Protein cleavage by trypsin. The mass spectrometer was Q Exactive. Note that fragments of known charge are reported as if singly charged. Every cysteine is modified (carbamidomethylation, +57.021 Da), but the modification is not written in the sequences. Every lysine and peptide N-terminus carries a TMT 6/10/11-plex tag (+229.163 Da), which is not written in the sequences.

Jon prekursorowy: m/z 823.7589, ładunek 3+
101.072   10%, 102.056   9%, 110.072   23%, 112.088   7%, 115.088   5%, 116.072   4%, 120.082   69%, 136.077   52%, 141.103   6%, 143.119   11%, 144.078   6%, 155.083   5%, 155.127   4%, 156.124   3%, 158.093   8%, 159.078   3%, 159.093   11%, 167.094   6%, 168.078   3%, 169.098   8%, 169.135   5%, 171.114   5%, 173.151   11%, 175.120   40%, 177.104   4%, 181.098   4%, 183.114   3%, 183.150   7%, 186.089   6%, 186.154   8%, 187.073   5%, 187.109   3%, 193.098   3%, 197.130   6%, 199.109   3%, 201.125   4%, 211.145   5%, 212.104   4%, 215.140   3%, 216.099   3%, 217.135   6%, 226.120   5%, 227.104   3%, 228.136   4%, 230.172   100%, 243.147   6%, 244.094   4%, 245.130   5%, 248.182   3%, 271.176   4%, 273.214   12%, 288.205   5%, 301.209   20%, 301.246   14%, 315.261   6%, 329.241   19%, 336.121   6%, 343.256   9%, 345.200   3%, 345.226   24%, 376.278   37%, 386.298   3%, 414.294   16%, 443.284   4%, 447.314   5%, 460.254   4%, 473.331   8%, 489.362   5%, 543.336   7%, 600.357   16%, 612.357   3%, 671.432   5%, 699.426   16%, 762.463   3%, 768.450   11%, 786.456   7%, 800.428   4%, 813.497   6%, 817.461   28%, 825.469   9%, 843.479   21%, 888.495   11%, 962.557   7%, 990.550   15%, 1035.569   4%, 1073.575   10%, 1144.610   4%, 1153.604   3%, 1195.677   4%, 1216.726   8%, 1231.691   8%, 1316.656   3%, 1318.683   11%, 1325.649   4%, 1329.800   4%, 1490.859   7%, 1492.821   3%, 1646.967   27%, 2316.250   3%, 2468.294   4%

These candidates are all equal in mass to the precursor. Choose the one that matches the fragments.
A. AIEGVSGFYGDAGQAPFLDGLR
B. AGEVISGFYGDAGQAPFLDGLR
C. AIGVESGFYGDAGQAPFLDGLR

AIEGVSGFYGDAGQAPFLDGLR, labeled A.

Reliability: 0.99
Explained peaks:
230.172  intact tag
120.082  immonium F
136.077  immonium Y
175.120  y1
817.461  y7
345.226  y3
843.479  b7
301.209  b1
600.357  b4
699.426  b5
414.294  b2
990.550  b8
273.214  a1
888.495  y8
768.450  b6-H2O
143.119  internal GL-CO
1073.575  y10
101.072  immonium Q
825.469  b7-H2O
102.056  immonium E
158.093  y1-NH3
169.098  internal AP
543.336  b3
786.456  b6
962.557  a8
112.088  immonium R-NH3
141.103  internal AP-CO
336.121  internal YGD
186.089  internal GQ
217.135  internal PF-CO
245.130  internal PF
671.432  a5
187.073  internal EG
171.114  internal GL
288.205  y2
244.094  internal GDA
1144.610  y11
271.176  y2-NH3
800.428  y7-NH3
1325.649  b11
460.254  y4
187.109  internal VS
1153.604  b9
159.078  internal EG-CO
1316.656  y13
386.298  a2